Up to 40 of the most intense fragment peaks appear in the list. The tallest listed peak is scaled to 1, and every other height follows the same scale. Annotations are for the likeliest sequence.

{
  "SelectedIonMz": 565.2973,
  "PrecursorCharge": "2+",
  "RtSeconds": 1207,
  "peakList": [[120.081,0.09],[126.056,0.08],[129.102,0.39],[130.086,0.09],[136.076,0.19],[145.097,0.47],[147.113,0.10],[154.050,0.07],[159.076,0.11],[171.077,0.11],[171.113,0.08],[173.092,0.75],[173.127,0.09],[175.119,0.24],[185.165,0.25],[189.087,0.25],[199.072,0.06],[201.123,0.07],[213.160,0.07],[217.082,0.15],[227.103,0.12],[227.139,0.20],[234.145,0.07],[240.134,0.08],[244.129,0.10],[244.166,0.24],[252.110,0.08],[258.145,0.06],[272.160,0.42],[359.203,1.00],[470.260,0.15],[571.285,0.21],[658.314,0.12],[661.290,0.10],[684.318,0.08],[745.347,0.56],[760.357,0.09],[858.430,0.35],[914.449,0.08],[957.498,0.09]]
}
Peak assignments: 175.119 = y1, 359.203 = y3, 571.285 = y5, 658.314 = y6, 745.347 = y7, 858.430 = y8, 957.498 = y9, 173.092 = b2, 272.160 = b3, 145.097 = a2, 244.166 = a3, 171.113 = internal AV, 173.127 = internal IS-28, 185.165 = internal VI-28, 201.123 = internal IS, 213.160 = internal VI
First choice: TAVISSPDPSR (99%)
Modified residues: none
Chemical formula: C47H80N14O18
Monoisotopic mass: 1128.5775 Da
Mass error: +2.3 ppm
Explained intensity: 63%
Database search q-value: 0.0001
Protein match: Acyl-coenzyme A synthetase ACSM2, mitochondrial (Acsm2, Q8K0L3)
Residues: 492-502
Taxon: Mus musculus
Measured neutral mass: 1128.580 Da
Peptide ends: one end was not made by the enzyme

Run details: The sample was taken from Mus musculus. Experimental condition: material: kidney mitochondrial membranes; genotype: wild type; health: healthy; time: age 4-5 weeks. Proteins were subjected to digestion with trypsin. Fragmentation: HCD; instrument: Q Exactive HF.